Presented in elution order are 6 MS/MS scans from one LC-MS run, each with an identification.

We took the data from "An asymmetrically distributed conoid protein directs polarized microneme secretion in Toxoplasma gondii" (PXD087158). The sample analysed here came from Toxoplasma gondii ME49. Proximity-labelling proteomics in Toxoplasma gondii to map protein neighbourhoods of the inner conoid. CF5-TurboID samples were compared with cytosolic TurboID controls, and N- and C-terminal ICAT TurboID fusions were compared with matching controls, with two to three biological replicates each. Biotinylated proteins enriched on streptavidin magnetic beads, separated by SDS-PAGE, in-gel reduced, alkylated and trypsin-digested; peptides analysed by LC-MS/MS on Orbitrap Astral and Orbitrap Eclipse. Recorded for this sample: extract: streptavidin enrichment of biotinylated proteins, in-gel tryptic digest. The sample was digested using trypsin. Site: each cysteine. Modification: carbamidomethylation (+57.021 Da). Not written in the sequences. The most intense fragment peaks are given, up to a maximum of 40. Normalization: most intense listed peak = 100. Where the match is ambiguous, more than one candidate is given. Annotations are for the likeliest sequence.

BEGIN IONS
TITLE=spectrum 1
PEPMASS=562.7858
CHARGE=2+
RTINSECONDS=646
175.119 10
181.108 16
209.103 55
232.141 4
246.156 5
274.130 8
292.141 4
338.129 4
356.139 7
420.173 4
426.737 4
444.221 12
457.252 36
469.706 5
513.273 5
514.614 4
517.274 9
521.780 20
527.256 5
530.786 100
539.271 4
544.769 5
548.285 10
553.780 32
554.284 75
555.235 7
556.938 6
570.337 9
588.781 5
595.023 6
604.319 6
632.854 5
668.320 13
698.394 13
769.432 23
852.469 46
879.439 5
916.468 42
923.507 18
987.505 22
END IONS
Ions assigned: 175.12 [y_1], 181.11 [a_2], 209.10 [b_2], 292.14 [b_3-CH4SO], 338.13 [b_3-H2O], 356.14 [b_3], 457.25 [y_4], 530.79 [parent-CH4SO²⁺], 553.78 [parent-H2O²⁺], 555.24 [b_5], 570.34 [y_5], 604.32 [b_6-CH4SO], 668.32 [b_6], 698.39 [y_6], 769.43 [y_7], 852.47 [y_8-CH4SO], 916.47 [y_8], 923.51 [y_9-CH4SO], 987.51 [y_9]
Assignment: HAM[Oxidation]AQIPANR
Certainty: near certain, 99%
Matched intensity: 69%

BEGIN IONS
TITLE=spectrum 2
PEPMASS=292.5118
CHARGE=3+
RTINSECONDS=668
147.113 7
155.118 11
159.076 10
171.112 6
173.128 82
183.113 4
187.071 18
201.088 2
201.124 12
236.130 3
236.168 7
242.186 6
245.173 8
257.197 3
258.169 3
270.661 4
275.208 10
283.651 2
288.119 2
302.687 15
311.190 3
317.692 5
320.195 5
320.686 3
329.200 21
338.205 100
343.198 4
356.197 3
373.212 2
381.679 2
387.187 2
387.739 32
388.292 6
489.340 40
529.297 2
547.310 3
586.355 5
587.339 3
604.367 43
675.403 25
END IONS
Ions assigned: 147.11 [y_1], 159.08 [AD-CO internal], 171.11 [VA internal], 173.13 [a_2], 183.11 [b_2-H2O], 187.07 [AD internal], 201.12 [b_2], 236.17 [y_4-H2O²⁺], 242.19 [LK internal], 245.17 [y_4²⁺], 257.20 [y_2-H2O], 275.21 [y_2], 288.12 [ADT internal], 302.69 [y_5²⁺], 329.20 [y_6-H2O²⁺], 338.21 [y_6²⁺], 387.19 [b_4], 387.74 [y_7²⁺], 388.29 [y_3], 489.34 [y_4], 586.36 [y_5-H2O], 587.34 [y_5-NH3], 604.37 [y_5], 675.40 [y_6]
Assignment: TVADTLKK
Certainty: near certain, 99%
Matched intensity: 89%

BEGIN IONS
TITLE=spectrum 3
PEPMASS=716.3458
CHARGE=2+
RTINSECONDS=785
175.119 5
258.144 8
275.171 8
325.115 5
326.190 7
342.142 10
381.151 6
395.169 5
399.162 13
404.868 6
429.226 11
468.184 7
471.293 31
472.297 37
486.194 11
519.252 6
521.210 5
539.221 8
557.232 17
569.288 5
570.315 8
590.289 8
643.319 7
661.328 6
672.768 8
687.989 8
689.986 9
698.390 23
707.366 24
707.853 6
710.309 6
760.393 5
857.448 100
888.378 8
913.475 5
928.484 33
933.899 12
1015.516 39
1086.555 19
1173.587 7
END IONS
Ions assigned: 175.12 [y_1], 399.16 [b_6-H2O], 429.23 [y_8²⁺], 486.19 [b_7-H2O], 519.25 [y_4], 557.23 [b_8-H2O], 590.29 [y_5], 643.32 [y_6-H2O], 661.33 [y_6], 760.39 [y_7], 857.45 [y_8], 928.48 [y_9], 1015.52 [y_10], 1086.56 [y_11], 1173.59 [y_12]
Assignment: GSGGSASAPVAAESQR
Certainty: near certain, 99%
Matched intensity: 52%

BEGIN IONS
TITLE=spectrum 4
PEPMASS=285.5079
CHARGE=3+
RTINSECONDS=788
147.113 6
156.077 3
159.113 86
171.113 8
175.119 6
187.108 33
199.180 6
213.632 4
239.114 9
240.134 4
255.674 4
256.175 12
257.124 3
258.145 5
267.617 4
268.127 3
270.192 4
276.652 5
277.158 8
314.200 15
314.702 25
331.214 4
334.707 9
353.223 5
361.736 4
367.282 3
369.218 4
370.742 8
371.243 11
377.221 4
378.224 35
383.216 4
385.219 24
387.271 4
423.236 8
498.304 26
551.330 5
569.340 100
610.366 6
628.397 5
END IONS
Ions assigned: 147.11 [y_1], 159.11 [a_2], 171.11 [VA internal], 187.11 [b_2], 239.11 [TH internal], 240.13 [SVA-H2O internal], 258.15 [SVA internal], 334.71 [y_6²⁺], 369.22 [y_7-H2O²⁺], 378.22 [y_7²⁺], 385.22 [y_3], 423.24 [ALTH internal], 498.30 [y_4], 551.33 [y_5-H2O], 569.34 [y_5]
Assignment: VSVALTHK
Certainty: near certain, 99%
Matched intensity: 69%

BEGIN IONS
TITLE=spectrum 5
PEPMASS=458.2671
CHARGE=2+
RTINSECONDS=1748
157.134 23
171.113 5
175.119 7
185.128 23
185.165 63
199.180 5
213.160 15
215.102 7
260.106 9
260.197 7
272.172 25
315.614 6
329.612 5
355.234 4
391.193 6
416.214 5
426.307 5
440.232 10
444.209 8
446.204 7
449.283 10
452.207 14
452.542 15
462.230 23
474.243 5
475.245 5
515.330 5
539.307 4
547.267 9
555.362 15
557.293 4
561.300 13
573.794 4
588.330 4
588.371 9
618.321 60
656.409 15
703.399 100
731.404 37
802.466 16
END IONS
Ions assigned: 157.13 [a_2], 175.12 [y_1], 185.13 [b_2], 355.23 [b_4], 391.19 [y_3], 462.23 [y_4], 561.30 [y_5], 618.32 [y_6], 731.40 [y_7]
Assignment: ALLGVAESR
Certainty: near certain, 99%
Matched intensity: 32%

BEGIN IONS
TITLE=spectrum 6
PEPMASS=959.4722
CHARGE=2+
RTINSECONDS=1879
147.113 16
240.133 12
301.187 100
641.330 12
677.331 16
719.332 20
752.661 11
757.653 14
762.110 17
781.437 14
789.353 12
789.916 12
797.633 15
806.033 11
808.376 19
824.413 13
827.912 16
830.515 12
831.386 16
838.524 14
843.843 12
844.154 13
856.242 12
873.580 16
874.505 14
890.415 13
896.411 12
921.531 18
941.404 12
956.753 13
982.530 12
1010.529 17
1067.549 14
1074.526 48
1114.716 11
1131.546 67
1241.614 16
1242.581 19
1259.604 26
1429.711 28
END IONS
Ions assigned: 147.11 [y_1], 240.13 [b_3-H2O], 301.19 [y_3], 641.33 [b_8-H2O], 677.33 [y_6], 1010.53 [y_10-CH4SO], 1067.55 [y_11-CH4SO], 1074.53 [y_10], 1131.55 [y_11], 1241.61 [b_14], 1242.58 [y_12-NH3], 1259.60 [y_12], 1429.71 [y_14]
Assignment: GSLGSSGLQGPSNVM[Oxidation]TQPGK
Certainty: very likely, 90%
Matched intensity: 51%